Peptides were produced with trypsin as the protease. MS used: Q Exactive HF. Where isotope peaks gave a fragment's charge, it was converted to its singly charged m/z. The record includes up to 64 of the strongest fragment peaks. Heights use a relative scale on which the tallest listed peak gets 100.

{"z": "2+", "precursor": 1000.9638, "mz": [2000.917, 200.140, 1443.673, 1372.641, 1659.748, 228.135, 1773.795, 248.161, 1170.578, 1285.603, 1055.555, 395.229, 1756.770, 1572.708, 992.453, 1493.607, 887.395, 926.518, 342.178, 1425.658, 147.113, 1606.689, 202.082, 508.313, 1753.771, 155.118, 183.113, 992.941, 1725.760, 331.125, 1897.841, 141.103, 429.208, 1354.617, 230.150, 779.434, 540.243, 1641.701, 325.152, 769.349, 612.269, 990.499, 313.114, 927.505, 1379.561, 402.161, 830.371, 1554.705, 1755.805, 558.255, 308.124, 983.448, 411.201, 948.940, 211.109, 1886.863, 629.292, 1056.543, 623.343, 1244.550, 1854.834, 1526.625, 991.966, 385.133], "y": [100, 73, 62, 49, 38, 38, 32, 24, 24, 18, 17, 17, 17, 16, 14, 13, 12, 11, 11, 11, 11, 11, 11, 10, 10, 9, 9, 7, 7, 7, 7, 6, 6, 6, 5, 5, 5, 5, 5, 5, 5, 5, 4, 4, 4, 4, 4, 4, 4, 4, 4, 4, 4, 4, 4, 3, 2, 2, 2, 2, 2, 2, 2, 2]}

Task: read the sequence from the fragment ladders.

The precursor has m/z 1000.9638 and charge 2+, which gives a neutral mass of 1999.913 Da.

Take water plus a proton (19.018) as the start and read the y series from the C-terminus:
y1 147.113: +128.095 = K
y2 248.161: +101.048 = T
y3 395.229: +147.068 = F
y4 508.313: +113.084 = L/I
y5 623.343: +115.030 = D
y6 779.434: +156.091 = R
y7 926.518: +147.084 = F
y8 1055.555: +129.037 = E
y9 1170.578: +115.023 = D
y10 1285.603: +115.025 = D
y11 1372.641: +87.038 = S
y12 1443.673: +71.032 = A
y13 1572.708: +129.035 = E
y14 1659.748: +87.040 = S
y15 1773.795: +114.047 = N
y16 1886.863: +113.068 = L/I
Interval from the last y ion to the full peptide (MH+): 114.06 = N

Starting from a proton (1.007), the b series reads from the N-terminus:
b2 228.135: +227.128 = a gap (could be A + R, or L/I + N, or Q + V, in either order)
b3 342.178: +114.043 = N
b4 429.208: +87.030 = S
b5 558.255: +129.047 = E
b6 629.292: +71.037 = A
b(n) 1493.607: +864.315 = an unassigned stretch
b(n) 1606.689: +113.082 = L/I
b(n) 1753.771: +147.082 = F
b(n) 1854.834: +101.063 = T
Between the last b ion and the whole peptide (MH+ - H2O): 128.08 = K

The peptide assignment is NINSEASDDEFRDLFTK, for which the calculated mass is 1999.912 Da. Caveat: nothing in these steps tells L from I.

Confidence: 0.99
Peak annotations: y1 (147.113) | a2 (200.140) | int NS (202.082) | b2-NH3 (211.109) | b2 (228.135) | y2-H2O (230.150) | y2 (248.161) | int NSE-H2O (313.114) | b3-NH3 (325.152) | int NSE (331.125) | b3 (342.178) | y3 (395.229) | int NSEA (402.161) | b4-H2O (411.201) | b4 (429.208) | y4 (508.313) | b5-H2O (540.243) | b5 (558.255) | b6-NH3 (612.269) | y5 (623.343) | b6 (629.292) | y6 (779.434) | y14++ (830.371) | y15++ (887.395) | y7 (926.518) | precursor-H2O++ (991.966) | precursor-NH3++ (992.453) | y8 (1055.555) | y9 (1170.578) | y10 (1285.603) | y11-H2O (1354.617) | y11 (1372.641) | y12-H2O (1425.658) | y12 (1443.673) | b13 (1493.607) | y13-H2O (1554.705) | y13 (1572.708) | b14 (1606.689) | y14 (1659.748) | b15 (1753.771) | y15-H2O (1755.805) | y15-NH3 (1756.770) | y15 (1773.795) | b16 (1854.834) | y16 (1886.863) | precursor (2000.917)